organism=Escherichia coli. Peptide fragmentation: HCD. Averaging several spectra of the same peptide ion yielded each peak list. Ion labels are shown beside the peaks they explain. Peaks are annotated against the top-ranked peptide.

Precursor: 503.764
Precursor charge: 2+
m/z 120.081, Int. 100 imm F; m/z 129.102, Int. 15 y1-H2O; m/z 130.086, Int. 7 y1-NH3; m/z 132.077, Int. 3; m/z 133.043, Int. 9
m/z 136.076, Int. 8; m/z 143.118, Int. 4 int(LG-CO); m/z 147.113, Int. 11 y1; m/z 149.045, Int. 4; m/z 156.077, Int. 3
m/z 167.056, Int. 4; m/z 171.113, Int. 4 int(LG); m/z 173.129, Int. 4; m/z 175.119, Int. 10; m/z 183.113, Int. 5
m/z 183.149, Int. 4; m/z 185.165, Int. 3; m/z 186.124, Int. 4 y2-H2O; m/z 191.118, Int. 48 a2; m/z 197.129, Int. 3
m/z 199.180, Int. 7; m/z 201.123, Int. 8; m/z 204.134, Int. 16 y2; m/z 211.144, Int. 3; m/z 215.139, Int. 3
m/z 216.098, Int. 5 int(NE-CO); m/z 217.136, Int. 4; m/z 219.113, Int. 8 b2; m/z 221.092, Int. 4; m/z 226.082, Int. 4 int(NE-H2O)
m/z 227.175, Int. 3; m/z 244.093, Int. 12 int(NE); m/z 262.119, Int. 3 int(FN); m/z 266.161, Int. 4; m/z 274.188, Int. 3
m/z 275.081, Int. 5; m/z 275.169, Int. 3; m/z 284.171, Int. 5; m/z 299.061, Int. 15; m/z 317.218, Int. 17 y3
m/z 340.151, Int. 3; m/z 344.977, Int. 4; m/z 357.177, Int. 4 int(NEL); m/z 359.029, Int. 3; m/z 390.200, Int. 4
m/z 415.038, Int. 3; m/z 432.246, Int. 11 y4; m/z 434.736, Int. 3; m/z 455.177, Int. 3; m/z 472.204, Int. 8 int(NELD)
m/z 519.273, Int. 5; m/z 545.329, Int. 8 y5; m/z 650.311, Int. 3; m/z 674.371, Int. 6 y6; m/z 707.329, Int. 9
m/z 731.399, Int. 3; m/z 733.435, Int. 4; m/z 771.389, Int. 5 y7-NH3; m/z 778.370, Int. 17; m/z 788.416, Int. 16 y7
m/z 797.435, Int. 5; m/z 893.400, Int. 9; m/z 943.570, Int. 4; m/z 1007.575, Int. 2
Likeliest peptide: AFNELDLGK
Certainty: near certain, 99%
Modifications: none | Elemental formula: C45H71N11O15 | Calculated monoisotopic mass: 1005.5131 Da | Explained intensity: 60% | Backbone bonds with an ion: 7 of 8 | Order not shown by the fragments: A1-F2